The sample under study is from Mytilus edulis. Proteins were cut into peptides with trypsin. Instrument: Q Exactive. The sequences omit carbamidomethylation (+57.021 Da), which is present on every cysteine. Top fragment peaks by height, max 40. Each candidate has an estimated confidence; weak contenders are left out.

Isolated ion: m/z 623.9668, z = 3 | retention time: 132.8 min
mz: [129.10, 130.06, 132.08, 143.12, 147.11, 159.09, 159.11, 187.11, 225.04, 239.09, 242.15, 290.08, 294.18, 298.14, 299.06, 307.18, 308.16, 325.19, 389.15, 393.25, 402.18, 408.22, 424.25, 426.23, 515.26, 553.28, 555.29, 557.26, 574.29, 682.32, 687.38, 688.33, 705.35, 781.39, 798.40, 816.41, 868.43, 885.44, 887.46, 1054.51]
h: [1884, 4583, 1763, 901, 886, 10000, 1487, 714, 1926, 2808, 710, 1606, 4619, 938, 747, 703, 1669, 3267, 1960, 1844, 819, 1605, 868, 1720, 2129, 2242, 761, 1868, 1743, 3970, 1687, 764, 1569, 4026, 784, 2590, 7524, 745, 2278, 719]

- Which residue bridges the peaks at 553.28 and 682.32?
  Gap 129.04: glutamate (E), residue mass 129.04.

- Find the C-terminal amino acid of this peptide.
  K = lysine.

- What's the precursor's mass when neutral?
  First m/z − 1.00728, then × 3: 1868.879 Da.

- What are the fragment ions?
  y1+ +K 147.11; y2+ +F 294.18; y3+ +V 393.25; y4+ +C 553.28; y5+ +E 682.32; y6+ +V 781.39; y7+ +S 868.43; y8+ +W 1054.51; b3+ +NPI 325.19; b4+ +T 426.23; b6+ +FD 688.33; y1-H2O+ 129.10; b3-H2O+ 307.18; b3-NH3+ 308.16; b4-H2O+ 408.22; b5-H2O+ 555.29; SV-CO internal 159.11; SV internal 187.11; EC internal 290.08; VEC internal 389.15; immonium W 159.09

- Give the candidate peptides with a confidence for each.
  NPITFDQWSVECVFK [0.99]

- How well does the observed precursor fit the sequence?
  Theoretical m/z = 623.9662, thus error = +1.0 ppm.

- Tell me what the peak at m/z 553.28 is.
  m/z 553.28 is y4+: the last 4 residues (CVFK), charge 1+.

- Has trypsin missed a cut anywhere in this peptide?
  No missed sites.

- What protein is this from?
  LMAN1 (MEDL_21313, A0A8S3REJ3), residues 420 to 434; it is shared, with other genes numbering 1.